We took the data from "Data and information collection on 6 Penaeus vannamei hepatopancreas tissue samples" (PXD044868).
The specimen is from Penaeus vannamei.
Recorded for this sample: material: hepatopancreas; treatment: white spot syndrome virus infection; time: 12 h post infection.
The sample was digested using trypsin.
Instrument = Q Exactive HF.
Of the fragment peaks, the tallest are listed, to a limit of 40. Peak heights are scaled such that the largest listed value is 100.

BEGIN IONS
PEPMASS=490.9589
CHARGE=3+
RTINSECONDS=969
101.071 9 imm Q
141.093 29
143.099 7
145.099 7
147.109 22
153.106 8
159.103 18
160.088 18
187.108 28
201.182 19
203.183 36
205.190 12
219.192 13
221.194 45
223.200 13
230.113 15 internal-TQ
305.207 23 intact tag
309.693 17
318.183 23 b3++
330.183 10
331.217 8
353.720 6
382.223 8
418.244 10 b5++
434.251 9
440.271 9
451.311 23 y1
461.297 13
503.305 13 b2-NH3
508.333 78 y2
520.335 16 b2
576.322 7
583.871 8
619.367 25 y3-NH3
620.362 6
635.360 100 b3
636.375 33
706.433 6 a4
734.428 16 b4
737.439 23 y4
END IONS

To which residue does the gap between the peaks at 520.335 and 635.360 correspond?
Gap: 115.025 | Match: aspartate (D) | Residue mass: 115.027

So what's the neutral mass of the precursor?
The expression (m/z − 1.00728) × 3 evaluates to 1469.855 Da.

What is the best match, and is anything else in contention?
  SK(itraq8)DVTQGK(itraq8), high, 99%

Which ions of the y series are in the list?
y1, y2 and y4.

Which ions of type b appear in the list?
b2, b3, b4 and b5.